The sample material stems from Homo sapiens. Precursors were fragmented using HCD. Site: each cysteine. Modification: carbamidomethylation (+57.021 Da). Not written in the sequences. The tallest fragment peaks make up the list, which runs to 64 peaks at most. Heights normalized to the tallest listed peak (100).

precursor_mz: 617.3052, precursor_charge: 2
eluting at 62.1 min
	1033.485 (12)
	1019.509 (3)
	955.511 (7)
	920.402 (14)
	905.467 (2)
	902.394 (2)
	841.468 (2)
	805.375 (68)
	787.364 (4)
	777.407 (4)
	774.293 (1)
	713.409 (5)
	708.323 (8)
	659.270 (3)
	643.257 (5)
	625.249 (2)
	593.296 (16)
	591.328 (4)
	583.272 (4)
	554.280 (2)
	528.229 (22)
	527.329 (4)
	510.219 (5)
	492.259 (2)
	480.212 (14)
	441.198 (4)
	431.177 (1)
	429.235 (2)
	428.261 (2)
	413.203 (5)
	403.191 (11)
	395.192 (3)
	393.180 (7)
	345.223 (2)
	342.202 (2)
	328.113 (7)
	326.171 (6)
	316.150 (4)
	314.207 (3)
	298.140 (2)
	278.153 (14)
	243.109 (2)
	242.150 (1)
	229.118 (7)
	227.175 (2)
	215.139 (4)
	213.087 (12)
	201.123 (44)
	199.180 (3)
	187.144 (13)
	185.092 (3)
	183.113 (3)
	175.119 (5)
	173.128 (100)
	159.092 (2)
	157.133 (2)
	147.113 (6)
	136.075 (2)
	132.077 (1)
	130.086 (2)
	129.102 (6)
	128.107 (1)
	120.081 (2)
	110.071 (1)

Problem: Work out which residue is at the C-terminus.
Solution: Lysine, K.

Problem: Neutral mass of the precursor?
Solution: A neutral mass of 1232.596 Da follows from (m/z − 1.00728) × 2.

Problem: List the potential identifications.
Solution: SLLDPDLSDMK
ID confidence: 0.99
Other possibilities: -

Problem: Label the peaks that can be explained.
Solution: 129.102 -> y(1)-H2O; 130.086 -> y(1)-NH3; 147.113 -> y(1); 173.128 -> a(2); 183.113 -> b(2)-H2O; 185.092 -> int. DP-CO; 199.180 -> int. LL-CO; 201.123 -> b(2); 213.087 -> int. DP; 227.175 -> int. LL; 229.118 -> int. LD; 278.153 -> y(2); 298.140 -> int. DLS-H2O; 314.207 -> b(3); 316.150 -> int. DLS; 326.171 -> int. LDP; 328.113 -> int. DPD; 342.202 -> int. LLD; 393.180 -> y(3); 403.191 -> y(7)++; 413.203 -> int. PDLS; 429.235 -> b(4); 431.177 -> int. DLSD; 441.198 -> int. LDPD; 480.212 -> y(4); 528.229 -> int. PDLSD; 593.296 -> y(5); 659.270 -> int. PDLSDM; 708.323 -> y(6); 787.364 -> y(7)-H2O; 805.375 -> y(7); 902.394 -> y(8)-H2O; 920.402 -> y(8); 1033.485 -> y(9)

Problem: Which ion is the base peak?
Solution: You are looking at a(2) at m/z 173.128, which corresponds to the first 2 residues (SL), charge 1+, minus CO.

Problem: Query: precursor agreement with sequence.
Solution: Expected m/z 617.3052; deviation 0.0 ppm.

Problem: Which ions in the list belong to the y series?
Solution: y1, y2, y3, y4, y5, y6, y7, y8 and y9.

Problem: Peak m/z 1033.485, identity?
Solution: m/z 1033.485 is labelled y(9), which refers to the last 9 residues (LDPDLSDMK), charge 1+.